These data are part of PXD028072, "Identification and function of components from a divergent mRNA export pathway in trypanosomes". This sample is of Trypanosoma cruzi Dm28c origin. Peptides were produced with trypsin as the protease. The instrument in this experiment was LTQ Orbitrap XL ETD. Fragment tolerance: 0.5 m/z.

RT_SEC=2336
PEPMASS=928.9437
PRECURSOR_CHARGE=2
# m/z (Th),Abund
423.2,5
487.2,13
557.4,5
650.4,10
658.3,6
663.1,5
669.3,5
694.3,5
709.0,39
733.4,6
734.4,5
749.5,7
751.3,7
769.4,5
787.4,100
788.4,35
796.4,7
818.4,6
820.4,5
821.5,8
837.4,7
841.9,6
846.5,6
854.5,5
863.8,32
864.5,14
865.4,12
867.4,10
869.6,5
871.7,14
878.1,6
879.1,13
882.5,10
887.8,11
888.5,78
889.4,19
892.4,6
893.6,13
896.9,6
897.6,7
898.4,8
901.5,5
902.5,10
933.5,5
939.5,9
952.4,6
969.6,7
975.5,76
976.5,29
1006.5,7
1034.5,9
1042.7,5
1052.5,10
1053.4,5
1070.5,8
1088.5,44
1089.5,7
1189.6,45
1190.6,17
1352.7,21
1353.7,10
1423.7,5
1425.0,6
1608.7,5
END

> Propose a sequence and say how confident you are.
- TM[+15.9949]AGGAYTLSTPNNSTVR 0.99

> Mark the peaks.
787.4 y7+ | 888.5 y8+ | 975.5 y9+ | 1189.6 y11+ | 1088.5 y10+ | 788.4 y7+ iso1 | 976.5 y9+ iso1 | 1352.7 y12+ | 889.4 y8+ iso1 | 1190.6 y11+ iso1 | 864.5 b9-H2O+ | 487.2 b6-H2O+ | 882.5 b9+ | 1052.5 b11-H2O+ | 1353.7 y12+ iso1 | 1070.5 b11+ | 751.3 b8-H2O+ | 1089.5 y10+ iso1 | 952.4 b10-NH3+ | 854.5 a9+ | 1053.4 b11-H2O+ iso1 | 1608.7 y16+ | 1423.7 y13+

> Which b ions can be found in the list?
b9 and b11.